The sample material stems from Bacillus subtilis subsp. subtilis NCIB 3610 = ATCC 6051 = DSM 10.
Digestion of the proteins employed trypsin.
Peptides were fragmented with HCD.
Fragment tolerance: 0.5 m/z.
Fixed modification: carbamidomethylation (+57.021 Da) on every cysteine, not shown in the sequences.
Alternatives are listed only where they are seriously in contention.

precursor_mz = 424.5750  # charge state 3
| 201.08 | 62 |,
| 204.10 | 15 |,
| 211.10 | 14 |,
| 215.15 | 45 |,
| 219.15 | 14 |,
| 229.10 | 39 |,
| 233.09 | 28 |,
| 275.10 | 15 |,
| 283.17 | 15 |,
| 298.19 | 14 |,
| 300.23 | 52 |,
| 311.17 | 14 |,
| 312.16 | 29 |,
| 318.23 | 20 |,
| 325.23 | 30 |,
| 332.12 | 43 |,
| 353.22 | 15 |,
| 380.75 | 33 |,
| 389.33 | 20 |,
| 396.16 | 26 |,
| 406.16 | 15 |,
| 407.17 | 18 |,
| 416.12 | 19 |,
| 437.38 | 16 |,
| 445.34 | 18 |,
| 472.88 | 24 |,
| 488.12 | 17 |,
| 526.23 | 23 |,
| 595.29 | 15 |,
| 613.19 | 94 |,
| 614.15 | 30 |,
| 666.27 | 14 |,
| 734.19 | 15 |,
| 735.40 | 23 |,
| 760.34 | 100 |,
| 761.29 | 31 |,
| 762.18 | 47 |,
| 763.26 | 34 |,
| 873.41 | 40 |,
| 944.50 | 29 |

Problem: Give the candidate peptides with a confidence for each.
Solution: VDIALFSTIHR
ID confidence: very high
Competing matches: none

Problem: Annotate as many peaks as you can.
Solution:
m/z 215.15: b2
m/z 298.19: y5-H2O(2+)
m/z 300.23: a3
m/z 312.16: y2
m/z 353.22: y9(3+)
m/z 380.75: y6(2+)
m/z 407.17: y3-H2O
m/z 437.38: y7(2+)
m/z 472.88: y8(2+)
m/z 526.23: y4
m/z 595.29: y5-H2O
m/z 613.19: y5
m/z 614.15: y5 13C
m/z 760.34: y6
m/z 761.29: y6 13C
m/z 873.41: y7
m/z 944.50: y8

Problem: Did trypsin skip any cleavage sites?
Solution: No site was missed.

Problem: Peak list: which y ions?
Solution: y2, y4, y5, y6, y7, y8 and y9.

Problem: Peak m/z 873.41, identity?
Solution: That peak, m/z 873.41, is y7: the last 7 residues (LFSTIHR), charge 1+.

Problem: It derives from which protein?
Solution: Thiazole tautomerase (tenI, P25053), residues 65 to 75.